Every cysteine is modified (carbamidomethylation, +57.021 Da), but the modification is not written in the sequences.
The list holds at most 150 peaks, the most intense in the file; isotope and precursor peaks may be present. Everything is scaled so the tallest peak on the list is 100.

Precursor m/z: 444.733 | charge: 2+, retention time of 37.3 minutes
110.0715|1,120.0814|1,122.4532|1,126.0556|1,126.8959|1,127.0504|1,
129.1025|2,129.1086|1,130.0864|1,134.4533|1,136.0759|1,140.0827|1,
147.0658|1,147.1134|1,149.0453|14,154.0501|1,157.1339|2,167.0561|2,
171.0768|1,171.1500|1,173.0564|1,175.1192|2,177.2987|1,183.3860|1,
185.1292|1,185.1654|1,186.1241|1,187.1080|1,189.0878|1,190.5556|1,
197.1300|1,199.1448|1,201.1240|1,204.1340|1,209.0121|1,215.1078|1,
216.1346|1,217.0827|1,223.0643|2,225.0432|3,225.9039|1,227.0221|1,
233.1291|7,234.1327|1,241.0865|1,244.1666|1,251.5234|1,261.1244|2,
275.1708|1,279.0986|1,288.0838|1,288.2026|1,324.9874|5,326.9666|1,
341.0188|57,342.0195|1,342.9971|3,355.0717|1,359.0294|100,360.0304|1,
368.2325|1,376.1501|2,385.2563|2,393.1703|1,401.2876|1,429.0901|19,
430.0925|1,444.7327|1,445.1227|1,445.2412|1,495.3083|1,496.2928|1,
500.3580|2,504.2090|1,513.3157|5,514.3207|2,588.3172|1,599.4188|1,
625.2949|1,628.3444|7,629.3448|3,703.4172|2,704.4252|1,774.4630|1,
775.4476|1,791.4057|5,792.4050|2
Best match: PYDQPLR - strong
PTMs: none; Molecular formula: C40H61N11O12; Theoretical neutral mass: 887.4501 Da; Share of listed intensity explained: 16%; Organism: Homo sapiens
Fragment matches: y1 at 175.1192; y2 at 288.2026; y3 at 385.2563; y4 at 513.3157; y5 at 628.3444; y6 at 791.4057; b2 at 261.1244; b3 at 376.1501; b4 at 504.2090; y3-NH3 at 368.2325; y4-H2O at 495.3083; y4-NH3 at 496.2928; a2 at 233.1291; parent^2+ at 444.7327; imm Y at 136.0759; a2 iso1 at 234.1327; y4 iso1 at 514.3207; y5 iso1 at 629.3448; y6 iso1 at 792.4050

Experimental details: Sample species: Homo sapiens. Fragmentation | HCD.